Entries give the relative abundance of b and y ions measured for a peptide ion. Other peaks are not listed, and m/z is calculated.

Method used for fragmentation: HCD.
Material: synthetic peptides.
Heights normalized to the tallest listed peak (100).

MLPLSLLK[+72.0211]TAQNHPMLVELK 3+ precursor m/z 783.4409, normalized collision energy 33
147.113 <100> = y1+
829.485 <90> = y7+
260.197 <74> = y2+
790.927 <67> = y13++
1380.730 <57> = y12+
947.527 <56> = y16++
1279.683 <42> = y11+
245.132 <38> = b2+
1580.846 <33> = y13+
389.239 <27> = y3+
966.544 <27> = y8+
488.308 <26> = y4+
847.469 <26> = y14++
904.011 <24> = y15++
1052.595 <23> = y18++
342.185 <21> = b3+
690.869 <20> = y12++
1004.069 <19> = y17++
808.945 <17> = b14++
601.392 <17> = y5+
1080.587 <16> = y9+
732.432 <14> = y6+
640.345 <12> = y11++

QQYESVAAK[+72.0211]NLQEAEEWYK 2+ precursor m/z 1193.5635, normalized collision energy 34
257.124 <100> = b2+
147.113 <67> = y1+
954.420 <52> = y7+
496.255 <47> = y3+
1651.796 <42> = y13+
625.298 <40> = y4+
1509.722 <38> = y11+
1195.563 <35> = y9+
1309.606 <35> = y10+
825.378 <29> = y6+
310.176 <29> = y2+
420.188 <25> = b3+

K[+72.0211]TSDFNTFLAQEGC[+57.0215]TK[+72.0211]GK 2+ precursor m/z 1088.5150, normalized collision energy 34
302.171 <100> = b2+
404.250 <90> = y3+
504.230 <72> = b4+
505.298 <70> = y4+
204.134 <56> = y2+
722.350 <51> = y6+
389.203 <28> = b3+
651.298 <22> = b5+
147.113 <16> = y1+
765.341 <13> = b6+

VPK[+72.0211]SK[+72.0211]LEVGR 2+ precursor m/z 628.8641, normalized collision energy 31
579.330 <100> = y9++
860.484 <24> = y7+
175.119 <12> = y1+
1060.600 <12> = y8+
397.245 <10> = b3+
331.209 <8> = y3+
460.251 <8> = y4+
773.452 <6> = y6+
573.336 <6> = y5+
197.128 <6> = b2+
232.140 <4> = y2+
530.803 <4> = y8++
1157.652 <3> = y9+
484.277 <1> = b4+
387.229 <1> = y6++
926.519 <1> = b7+
684.393 <1> = b5+
399.242 <1> = b6++

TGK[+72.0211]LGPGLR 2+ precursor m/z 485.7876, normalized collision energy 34
499.299 <100> = y5+
612.383 <93> = y6+
359.193 <51> = b3+
175.119 <25> = y1+
442.277 <21> = y4+
812.499 <14> = y7+
869.520 <11> = y8+
159.076 <6> = b2+
406.753 <4> = y7++
683.372 <2> = b7+
288.203 <2> = y2+
472.277 <2> = b4+
345.224 <2> = y3+

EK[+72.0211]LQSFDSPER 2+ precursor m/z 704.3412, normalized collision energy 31
175.119 <100> = y1+
837.374 <79> = y7+
1078.516 <78> = y9+
965.432 <63> = y8+
488.246 <62> = y4+
330.166 <58> = b2+
603.273 <31> = y5+
401.214 <31> = y3+
750.342 <28> = y6+
443.250 <25> = b3+
304.162 <11> = y2+
805.409 <9> = b6+
483.220 <5> = y8++
658.341 <4> = b5+
571.309 <2> = b4+
1278.632 <1> = y10+
504.238 <1> = b8++
1007.468 <1> = b8+

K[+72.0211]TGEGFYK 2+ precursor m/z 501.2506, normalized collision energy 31
700.330 <100> = y6+
801.378 <86> = y7+
147.113 <63> = y1+
310.176 <41> = y2+
302.171 <23> = b2+
514.266 <22> = y4+
457.245 <10> = y3+
643.309 <6> = y5+
692.325 <3> = b6+
488.235 <3> = b4+
359.193 <2> = b3+
545.257 <1> = b5+
428.198 <1> = b7++
855.388 <1> = b7+
350.669 <1> = y6++

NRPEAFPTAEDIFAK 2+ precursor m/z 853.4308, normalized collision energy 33
1228.559 <100> = b11+
715.352 <45> = b6+
365.218 <29> = y3+
218.150 <28> = y2+
147.113 <27> = y1+
1341.643 <22> = b12+
614.783 <17> = b11++
1488.712 <15> = b13+
271.151 <14> = b2+
478.302 <13> = y4+
913.453 <10> = b8+
1559.749 <9> = b14+
991.509 <8> = y9+
984.490 <8> = b9+
1113.532 <8> = b10+
1435.710 <8> = y13+
568.284 <7> = b5+
497.247 <6> = b4+
557.270 <5> = b10++
1209.615 <3> = y11+
593.329 <3> = y5+
671.325 <3> = b12++
492.749 <3> = b9++
796.409 <2> = y14++